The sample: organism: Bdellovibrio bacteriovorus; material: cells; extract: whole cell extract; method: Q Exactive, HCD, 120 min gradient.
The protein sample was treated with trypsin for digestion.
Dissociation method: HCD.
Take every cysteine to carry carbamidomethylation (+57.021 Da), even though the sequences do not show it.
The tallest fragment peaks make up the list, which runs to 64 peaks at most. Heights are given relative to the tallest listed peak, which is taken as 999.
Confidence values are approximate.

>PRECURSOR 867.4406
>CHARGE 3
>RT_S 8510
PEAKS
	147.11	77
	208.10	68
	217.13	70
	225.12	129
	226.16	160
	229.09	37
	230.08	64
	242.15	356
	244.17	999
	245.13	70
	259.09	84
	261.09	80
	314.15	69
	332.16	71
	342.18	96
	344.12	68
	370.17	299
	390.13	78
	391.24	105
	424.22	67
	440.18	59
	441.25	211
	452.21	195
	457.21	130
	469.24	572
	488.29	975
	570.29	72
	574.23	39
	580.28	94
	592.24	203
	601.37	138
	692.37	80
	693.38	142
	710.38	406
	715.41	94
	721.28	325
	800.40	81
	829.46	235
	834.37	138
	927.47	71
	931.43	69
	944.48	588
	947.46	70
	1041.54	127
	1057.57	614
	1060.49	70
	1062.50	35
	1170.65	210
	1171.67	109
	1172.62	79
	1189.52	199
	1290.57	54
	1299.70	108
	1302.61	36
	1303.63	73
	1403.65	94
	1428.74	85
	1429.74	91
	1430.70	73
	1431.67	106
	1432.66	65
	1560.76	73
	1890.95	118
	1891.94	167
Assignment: LQPTGNVPSFMEEIIDNNLPFPK, probability 99%
Modified residues: none
Elemental formula: C118H182N28O36S
Calculated monoisotopic mass: 2599.2992 Da
Share of listed intensity explained: 75%
Backbone bonds with an ion: 15 of 22
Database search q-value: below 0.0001
Order not fixed by the main ion series: L1-Q2, P3-V7, P8-F10
Explained peaks: 244.17 (y2) | 488.29 (y4) | 1057.57 (y9) | 944.48 (y8) | 469.24 (PTGNV internal) | 710.38 (b7) | 242.15 (b2) | 721.28 (PSFMEE internal) | 370.17 (PTGN internal) | 829.46 (y7) | 1170.65 (y10) | 592.24 (PSFME internal) | 226.16 (y2-H2O) | 601.37 (y5) | 457.21 (IDNN internal) | 225.12 (b2-NH3) | 1041.54 (b10) | 1299.70 (y11) | 391.24 (y3) | 342.18 (NNL internal) | 715.41 (y6) | 1429.74 (y12 M+1) | 1428.74 (y12) | 259.09 (EE internal) | 261.09 (ME internal) | 692.37 (b7-H2O) | 390.13 (MEE internal) | 147.11 (y1) | 927.47 (y8-NH3) | 332.16 (PSF internal) | 217.13 (PF-CO internal) | 245.13 (PF internal) | 314.15 (PSF-H2O internal) | 344.12 (DNN internal) | 230.08 (DN internal) | 229.09 (NN internal)